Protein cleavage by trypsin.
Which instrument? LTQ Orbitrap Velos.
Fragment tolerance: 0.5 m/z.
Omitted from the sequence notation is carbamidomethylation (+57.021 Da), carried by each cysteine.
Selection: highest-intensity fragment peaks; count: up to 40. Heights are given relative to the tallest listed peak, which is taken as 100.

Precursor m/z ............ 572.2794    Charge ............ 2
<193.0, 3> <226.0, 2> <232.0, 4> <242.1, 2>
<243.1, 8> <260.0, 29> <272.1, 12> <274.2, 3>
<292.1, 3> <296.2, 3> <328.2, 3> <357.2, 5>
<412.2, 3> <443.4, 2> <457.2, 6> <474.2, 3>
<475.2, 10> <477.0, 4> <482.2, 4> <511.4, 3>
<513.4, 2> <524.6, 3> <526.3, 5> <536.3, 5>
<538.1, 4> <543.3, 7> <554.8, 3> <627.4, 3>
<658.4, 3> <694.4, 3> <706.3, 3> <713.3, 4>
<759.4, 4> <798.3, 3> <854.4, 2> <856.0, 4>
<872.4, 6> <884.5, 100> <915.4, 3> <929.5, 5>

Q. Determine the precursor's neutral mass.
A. 1142.544 Da, i.e. (m/z − 1.00728) × 2.

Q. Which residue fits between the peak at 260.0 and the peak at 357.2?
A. Peak-to-peak difference 97.2; matches proline (P), residue mass 97.1.

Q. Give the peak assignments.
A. y8+ (884.5) | b2+ (260.0) | y2+ or y5++ (272.1) | y5+ (543.3) | b8+ (872.4) | b3+ (357.2) | y5-NH3+ (526.3) | a2+ (232.0) | b7+ (759.4) | y6+ (658.4) | b8-H2O+ (854.4) | b2-H2O+ (242.1)

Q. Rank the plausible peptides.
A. VCPEDSAIPR [99%]